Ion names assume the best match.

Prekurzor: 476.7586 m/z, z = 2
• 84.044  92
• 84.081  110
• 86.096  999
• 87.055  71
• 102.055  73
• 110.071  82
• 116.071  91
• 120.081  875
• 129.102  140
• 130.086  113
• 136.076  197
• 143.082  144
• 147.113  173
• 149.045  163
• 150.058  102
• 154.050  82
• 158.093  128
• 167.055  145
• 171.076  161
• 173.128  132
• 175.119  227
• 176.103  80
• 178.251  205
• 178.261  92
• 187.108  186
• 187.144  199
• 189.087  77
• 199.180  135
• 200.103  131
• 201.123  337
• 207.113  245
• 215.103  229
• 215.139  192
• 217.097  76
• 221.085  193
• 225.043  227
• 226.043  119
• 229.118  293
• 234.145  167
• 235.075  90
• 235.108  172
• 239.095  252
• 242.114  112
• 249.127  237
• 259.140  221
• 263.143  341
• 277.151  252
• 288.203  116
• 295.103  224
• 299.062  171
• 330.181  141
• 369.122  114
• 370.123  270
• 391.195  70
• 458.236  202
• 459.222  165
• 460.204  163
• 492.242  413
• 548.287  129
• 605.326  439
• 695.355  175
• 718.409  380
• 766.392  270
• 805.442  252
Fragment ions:
y1 175.119
y3 391.195
y4 492.242
y5 605.326
y6 718.409
y7 805.442
b2 235.108
y1-NH3 158.093
b2-H2O 217.097
b3-H2O 330.181
a2 207.113
imm(E-H2O) 84.044
imm(L/I) 86.096
imm(E) 102.055
imm(F) 120.081
Suggested sequence: FSLLTSER, confident
Modifications: none
Molecular formula: C42H69N11O14
Theoretical neutral mass: 951.5025 Da
Share of listed intensity explained: 36%
Cleavages seen: 6 of 7
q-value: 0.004
From protein: Acyl-CoA dehydrogenase family member 10 (ACAD10, Q6JQN1)
Protein's organism: Homo sapiens
Neutral mass: 951.503 Da
Order not shown by the fragments: S6-E7

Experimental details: Source organism: Homo sapiens. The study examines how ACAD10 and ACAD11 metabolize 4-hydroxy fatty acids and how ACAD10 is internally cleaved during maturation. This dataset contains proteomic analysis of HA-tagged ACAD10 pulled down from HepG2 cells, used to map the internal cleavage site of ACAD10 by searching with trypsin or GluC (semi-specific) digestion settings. Proteolysis: trypsin. Mass spectrometer: Orbitrap Fusion Lumos. Fragmentation method: HCD.